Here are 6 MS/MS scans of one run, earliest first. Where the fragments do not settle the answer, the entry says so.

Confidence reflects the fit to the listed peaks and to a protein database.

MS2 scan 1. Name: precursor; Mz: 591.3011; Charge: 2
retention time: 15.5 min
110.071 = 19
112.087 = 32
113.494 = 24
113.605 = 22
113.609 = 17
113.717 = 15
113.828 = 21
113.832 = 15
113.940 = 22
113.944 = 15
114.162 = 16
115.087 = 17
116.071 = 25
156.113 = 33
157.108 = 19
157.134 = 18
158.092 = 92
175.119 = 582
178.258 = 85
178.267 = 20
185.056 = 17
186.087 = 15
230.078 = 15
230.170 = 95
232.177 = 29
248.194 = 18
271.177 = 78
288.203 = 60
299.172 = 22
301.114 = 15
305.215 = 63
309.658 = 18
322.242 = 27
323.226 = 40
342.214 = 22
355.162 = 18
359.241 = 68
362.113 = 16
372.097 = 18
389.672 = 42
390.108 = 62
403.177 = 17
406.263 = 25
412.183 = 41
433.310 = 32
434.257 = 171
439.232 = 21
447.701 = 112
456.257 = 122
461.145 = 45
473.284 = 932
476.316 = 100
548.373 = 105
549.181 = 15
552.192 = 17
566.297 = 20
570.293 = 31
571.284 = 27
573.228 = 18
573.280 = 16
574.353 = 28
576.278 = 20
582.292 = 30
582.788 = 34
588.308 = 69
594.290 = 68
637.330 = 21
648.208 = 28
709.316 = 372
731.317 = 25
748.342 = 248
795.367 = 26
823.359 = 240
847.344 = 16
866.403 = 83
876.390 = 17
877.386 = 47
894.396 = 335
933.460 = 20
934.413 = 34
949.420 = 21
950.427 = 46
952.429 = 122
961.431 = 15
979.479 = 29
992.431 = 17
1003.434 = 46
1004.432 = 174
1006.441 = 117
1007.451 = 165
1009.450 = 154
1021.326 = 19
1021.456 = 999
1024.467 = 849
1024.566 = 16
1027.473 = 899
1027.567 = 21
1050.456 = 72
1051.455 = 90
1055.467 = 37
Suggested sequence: (tmtpro)-EC(cam)DNALR (0.99)
Error: +3.8 ppm
Explained intensity: 43%
Interpreted peaks: y(1) = 175.119 | y(2) = 288.203 | y(3) = 359.241 | y(4) = 473.284 | y(5) = 588.308 | y(6) = 748.342 | b(1) = 434.257 | b(2) = 594.290 | b(3) = 709.316 | b(4) = 823.359 | b(5) = 894.396 | y(1)-H2O = 157.108 | y(1)-NH3 = 158.092 | y(2)-NH3 = 271.177 | y(3)-NH3 = 342.214 | y(4)-NH3 = 456.257 | y(5)-NH3 = 571.284 | y(6)-NH3 = 731.317 | b(2)-H2O = 576.278 | b(5)-H2O = 876.390 | a(1) = 406.263 | a(2) = 566.297 | a(4) = 795.367 | a(5) = 866.403 | parent-H2O^2 = 582.292 | parent-NH3^2 = 582.788 | NAL internal = 299.172 | DNA internal = 301.114 | C(cam)DN internal = 390.108 | C(cam)DNA internal = 461.145 | imm R-NH3 = 112.087 | intact tag = 305.215

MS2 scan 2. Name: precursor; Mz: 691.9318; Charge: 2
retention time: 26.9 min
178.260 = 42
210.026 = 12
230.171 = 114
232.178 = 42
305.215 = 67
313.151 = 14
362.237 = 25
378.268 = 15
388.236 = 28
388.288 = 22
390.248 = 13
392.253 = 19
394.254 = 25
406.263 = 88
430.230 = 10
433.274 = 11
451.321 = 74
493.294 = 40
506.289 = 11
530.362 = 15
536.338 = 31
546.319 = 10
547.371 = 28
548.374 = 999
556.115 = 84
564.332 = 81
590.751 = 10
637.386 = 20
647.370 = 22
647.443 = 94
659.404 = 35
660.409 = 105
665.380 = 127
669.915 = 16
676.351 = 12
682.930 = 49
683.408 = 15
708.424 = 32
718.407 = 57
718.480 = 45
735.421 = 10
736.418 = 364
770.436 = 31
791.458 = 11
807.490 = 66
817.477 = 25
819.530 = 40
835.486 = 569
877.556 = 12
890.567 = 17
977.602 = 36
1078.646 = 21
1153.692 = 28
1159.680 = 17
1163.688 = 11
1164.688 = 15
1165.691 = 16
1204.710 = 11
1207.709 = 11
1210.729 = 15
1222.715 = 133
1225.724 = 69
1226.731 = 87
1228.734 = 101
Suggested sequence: (tmtpro)-TSATAVPK(tmtpro) (0.99)
Error: +4.7 ppm
Explained intensity: 70%
Interpreted peaks: y(1) = 451.321 | y(2) = 548.374 | y(3) = 647.443 | y(4) = 718.480 | y(5) = 819.530 | y(6) = 890.567 | y(7) = 977.602 | b(1) = 406.263 | b(2) = 493.294 | b(3) = 564.332 | b(4) = 665.380 | b(5) = 736.418 | b(6) = 835.486 | y(2)-H2O = 530.362 | b(3)-H2O = 546.319 | b(4)-H2O = 647.370 | b(5)-H2O = 718.407 | b(6)-H2O = 817.477 | a(1) = 378.268 | a(3) = 536.338 | a(4) = 637.386 | a(5) = 708.424 | a(6) = 807.490 | parent-H2O^2 = 682.930 | intact tag = 305.215

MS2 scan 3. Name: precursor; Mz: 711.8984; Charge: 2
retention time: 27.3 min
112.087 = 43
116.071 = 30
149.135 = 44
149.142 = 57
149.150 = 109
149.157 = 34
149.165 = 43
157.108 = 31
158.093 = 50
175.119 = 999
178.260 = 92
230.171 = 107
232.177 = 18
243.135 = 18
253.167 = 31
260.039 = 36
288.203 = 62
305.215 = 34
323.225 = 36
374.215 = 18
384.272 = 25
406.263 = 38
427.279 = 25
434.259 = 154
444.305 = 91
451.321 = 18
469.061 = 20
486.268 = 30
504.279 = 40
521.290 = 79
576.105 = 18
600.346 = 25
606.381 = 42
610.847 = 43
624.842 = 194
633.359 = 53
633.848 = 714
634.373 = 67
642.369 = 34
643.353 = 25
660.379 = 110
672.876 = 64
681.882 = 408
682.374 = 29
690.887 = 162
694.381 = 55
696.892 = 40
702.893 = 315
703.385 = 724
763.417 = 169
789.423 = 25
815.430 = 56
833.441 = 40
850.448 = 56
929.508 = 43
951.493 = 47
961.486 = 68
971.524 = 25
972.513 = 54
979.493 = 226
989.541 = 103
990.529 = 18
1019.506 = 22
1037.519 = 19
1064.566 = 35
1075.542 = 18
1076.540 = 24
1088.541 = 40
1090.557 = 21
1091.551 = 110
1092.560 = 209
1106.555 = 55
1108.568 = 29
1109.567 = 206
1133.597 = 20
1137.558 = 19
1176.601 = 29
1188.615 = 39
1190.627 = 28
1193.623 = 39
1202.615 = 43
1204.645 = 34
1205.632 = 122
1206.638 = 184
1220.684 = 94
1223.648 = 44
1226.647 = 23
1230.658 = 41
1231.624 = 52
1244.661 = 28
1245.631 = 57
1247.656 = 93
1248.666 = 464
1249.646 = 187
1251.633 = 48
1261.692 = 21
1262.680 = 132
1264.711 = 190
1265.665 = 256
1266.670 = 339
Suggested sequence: (tmtpro)-ESIESEIRR (0.99)
Error: +1.7 ppm
Explained intensity: 45%
Interpreted peaks: y(1) = 175.119 | y(3) = 444.305 | y(5) = 660.379 | y(6) = 789.423 | y(8) = 989.541 | b(1) = 434.259 | b(2) = 521.290 | b(3) = 634.373 | b(4) = 763.417 | b(5) = 850.448 | b(6) = 979.493 | b(8) = 1248.666 | b(8)^2 = 624.842 | y(1)-H2O = 157.108 | y(1)-NH3 = 158.093 | y(3)-NH3 = 427.279 | y(5)-H2O = 642.369 | y(5)-NH3 = 643.353 | y(8)-H2O = 971.524 | y(8)-NH3 = 972.513 | y(8)-H2O^2 = 486.268 | b(6)-H2O = 961.486 | b(8)-H2O = 1230.658 | a(1) = 406.263 | a(3) = 606.381 | a(6) = 951.493 | a(8) = 1220.684 | parent-H2O^2 = 702.893 | parent-NH3^2 = 703.385 | IE internal = 243.135 | imm R-NH3 = 112.087 | intact tag = 305.215

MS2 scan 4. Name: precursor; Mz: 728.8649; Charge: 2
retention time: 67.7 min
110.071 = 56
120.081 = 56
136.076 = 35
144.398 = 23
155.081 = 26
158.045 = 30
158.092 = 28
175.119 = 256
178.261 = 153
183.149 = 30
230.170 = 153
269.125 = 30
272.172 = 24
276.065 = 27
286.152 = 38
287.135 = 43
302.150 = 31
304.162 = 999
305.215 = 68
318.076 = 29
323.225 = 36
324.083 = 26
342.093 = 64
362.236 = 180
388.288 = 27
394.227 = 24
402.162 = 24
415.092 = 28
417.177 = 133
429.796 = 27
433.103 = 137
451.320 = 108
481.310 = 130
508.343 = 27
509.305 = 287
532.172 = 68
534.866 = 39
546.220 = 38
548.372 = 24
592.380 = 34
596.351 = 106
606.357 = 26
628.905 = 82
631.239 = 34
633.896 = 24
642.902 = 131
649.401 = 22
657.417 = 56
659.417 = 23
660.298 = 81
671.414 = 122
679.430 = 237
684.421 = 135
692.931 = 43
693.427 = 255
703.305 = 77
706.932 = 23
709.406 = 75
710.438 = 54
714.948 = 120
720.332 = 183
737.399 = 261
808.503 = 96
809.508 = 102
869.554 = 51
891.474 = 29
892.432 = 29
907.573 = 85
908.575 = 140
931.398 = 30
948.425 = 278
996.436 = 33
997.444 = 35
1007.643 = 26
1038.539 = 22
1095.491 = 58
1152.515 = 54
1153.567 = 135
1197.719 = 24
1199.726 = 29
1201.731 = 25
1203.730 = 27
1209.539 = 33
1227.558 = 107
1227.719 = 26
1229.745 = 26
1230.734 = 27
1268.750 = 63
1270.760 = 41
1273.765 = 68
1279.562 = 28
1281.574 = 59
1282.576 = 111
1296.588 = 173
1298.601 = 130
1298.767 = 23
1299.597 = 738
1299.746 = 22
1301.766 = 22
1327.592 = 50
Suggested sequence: (tmtpro)-GFPMPGFDER (0.99)
Error: +0.8 ppm
Explained intensity: 40%
Interpreted peaks: y(1) = 175.119 | y(2) = 304.162 | y(6) = 720.332 | y(8) = 948.425 | y(9) = 1095.491 | b(1) = 362.236 | b(2) = 509.305 | b(3) = 606.357 | b(4) = 737.399 | b(6) = 891.474 | b(7) = 1038.539 | b(8) = 1153.567 | y(1)-NH3 = 158.092 | y(2)-H2O = 286.152 | y(2)-NH3 = 287.135 | y(3)-NH3 = 402.162 | y(6)-NH3 = 703.305 | y(8)-NH3 = 931.398 | a(2) = 481.310 | a(4) = 709.406 | PGF internal = 302.150 | PGFD internal = 417.177 | PGFDE internal = 546.220 | imm F = 120.081 | intact tag = 305.215

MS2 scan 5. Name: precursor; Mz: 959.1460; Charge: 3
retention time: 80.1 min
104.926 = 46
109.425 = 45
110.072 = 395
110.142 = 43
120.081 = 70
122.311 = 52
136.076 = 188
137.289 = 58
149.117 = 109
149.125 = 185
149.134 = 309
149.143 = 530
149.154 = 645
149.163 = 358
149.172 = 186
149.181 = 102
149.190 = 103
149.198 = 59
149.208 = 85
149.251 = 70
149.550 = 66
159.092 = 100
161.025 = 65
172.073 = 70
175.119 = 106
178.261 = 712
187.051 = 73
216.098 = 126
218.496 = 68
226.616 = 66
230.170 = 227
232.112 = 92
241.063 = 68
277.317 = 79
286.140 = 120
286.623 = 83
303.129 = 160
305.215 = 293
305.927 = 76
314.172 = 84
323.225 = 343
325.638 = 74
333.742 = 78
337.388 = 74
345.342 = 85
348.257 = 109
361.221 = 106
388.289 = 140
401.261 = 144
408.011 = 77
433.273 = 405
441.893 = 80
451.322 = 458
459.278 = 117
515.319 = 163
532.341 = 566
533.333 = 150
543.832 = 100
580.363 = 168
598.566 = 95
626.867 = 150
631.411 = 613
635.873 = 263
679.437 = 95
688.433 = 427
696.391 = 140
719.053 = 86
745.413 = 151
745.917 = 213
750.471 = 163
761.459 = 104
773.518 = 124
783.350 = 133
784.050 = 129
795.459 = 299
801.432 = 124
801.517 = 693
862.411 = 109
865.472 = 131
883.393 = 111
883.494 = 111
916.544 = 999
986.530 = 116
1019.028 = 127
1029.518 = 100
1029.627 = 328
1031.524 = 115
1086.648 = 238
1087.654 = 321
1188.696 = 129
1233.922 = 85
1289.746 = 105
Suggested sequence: (tmtpro)-LDYVSM(ox)MC(cam)NEQAYSIAVEK(tmtpro) (0.80); (tmtpro)-LDYVSMM(ox)C(cam)NEQAYSIAVEK(tmtpro) (0.10)
Interpreted peaks, assuming the first: y(1) = 451.322 | y(2) = 580.363 | y(3) = 679.437 | y(4) = 750.471 | b(2) = 533.333 | b(3) = 696.391 | b(4) = 795.459 | b(6) = 1029.518 | b(2)-H2O = 515.319 | imm Y = 136.076 | intact tag = 305.215

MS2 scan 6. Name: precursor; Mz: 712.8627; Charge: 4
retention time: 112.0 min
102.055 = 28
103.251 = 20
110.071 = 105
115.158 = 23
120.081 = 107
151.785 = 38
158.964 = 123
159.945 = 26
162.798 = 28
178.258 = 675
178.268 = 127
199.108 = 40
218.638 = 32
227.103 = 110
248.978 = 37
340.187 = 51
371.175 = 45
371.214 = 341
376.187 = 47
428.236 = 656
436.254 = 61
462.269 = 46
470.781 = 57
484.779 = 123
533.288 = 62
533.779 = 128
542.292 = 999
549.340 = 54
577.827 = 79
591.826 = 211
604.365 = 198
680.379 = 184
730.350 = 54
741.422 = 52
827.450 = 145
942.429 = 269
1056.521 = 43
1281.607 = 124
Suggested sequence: (tmtpro)-MIMFLDELGNVPELPDTTEHSR (0.90)
Error: +3.8 ppm
Explained intensity: 20%
Interpreted peaks: y(6) = 730.350 | y(8) = 942.429 | y(11) = 1281.607 | b(1) = 436.254 | b(2) = 549.340 | b(3) = 680.379 | b(4) = 827.450 | imm E = 102.055 | imm H = 110.071 | imm F = 120.081

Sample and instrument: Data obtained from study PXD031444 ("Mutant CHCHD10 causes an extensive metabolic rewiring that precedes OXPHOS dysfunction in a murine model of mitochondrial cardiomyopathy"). The biological source of the sample is Mus musculus. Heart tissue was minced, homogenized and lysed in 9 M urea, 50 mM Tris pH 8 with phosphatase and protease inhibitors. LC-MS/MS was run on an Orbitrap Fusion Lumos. Sample details: material: heart. The digest was prepared with trypsin. The spectra come from Orbitrap Fusion Lumos, and fragmentation was by HCD.